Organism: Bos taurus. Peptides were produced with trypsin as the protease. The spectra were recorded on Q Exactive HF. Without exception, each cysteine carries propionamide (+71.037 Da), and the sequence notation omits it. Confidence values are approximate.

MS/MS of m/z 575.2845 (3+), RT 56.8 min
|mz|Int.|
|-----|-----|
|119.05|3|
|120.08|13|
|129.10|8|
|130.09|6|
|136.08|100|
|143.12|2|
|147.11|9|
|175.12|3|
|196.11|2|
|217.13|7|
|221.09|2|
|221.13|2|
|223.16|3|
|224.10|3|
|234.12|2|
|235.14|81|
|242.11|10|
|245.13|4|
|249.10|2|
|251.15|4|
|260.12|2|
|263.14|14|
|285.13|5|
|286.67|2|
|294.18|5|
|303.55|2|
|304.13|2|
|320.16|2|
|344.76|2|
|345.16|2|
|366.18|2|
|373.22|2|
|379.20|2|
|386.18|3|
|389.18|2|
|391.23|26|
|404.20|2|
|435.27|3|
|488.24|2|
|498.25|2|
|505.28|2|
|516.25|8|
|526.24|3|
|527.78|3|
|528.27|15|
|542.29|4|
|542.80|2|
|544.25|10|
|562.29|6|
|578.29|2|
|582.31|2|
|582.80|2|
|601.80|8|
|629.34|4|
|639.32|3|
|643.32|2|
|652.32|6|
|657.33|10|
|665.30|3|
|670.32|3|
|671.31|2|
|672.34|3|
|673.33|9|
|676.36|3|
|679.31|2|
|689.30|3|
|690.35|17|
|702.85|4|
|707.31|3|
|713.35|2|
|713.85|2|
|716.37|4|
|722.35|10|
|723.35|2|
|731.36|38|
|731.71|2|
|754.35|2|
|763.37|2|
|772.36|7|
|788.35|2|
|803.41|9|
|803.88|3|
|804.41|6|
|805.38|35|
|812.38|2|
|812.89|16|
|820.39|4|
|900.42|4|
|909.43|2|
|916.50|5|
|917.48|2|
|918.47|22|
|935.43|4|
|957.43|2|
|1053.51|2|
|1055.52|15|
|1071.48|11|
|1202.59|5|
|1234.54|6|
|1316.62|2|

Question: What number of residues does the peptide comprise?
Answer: Number of residues: 15.

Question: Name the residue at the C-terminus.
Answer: The residue is lysine (K).

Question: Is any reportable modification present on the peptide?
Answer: Yes, list deamidation on N9.

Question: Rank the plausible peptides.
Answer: {"VYGTTFHIN[Deamidated]QGNPFK": "99%"}

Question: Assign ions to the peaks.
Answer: F immonium (120.08), y(1)-H2O (129.10), y(1)-NH3 (130.09), Y immonium (136.08), y(1) (147.11), int YG (221.09), int HI-CO (223.16), a(2) (235.14), int GTT-H2O (242.11), b(2)-H2O (245.13), int HI (251.15), int GTT (260.12), b(2) (263.14), int FH (285.13), y(2) (294.18), b(3) (320.16), int HIN[Deamidated] (366.18), y(3)-H2O (373.22), int TFH (386.18), y(3) (391.23), y(4)-NH3 (488.24), y(4) (505.28), y(9)++ (528.27), y(5) (562.29), y(10)++ (601.80), y(11)-H2O++ (643.32), y(11)++ (652.32), y(6)-NH3 (673.33), y(6) (690.35), y(12)++ (702.85), y(13)-H2O++ (722.35), y(13)++ (731.36), y(7)-NH3 (788.35), y(14)-H2O++ (803.88), y(7) (805.38), y(14)++ (812.89), y(8) (918.47), y(9) (1055.52), y(10) (1202.59)

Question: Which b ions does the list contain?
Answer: b2 and b3.

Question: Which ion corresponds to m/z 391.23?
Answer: m/z 391.23 is due to y(3), that is, the last 3 residues (PFK), charge 1+.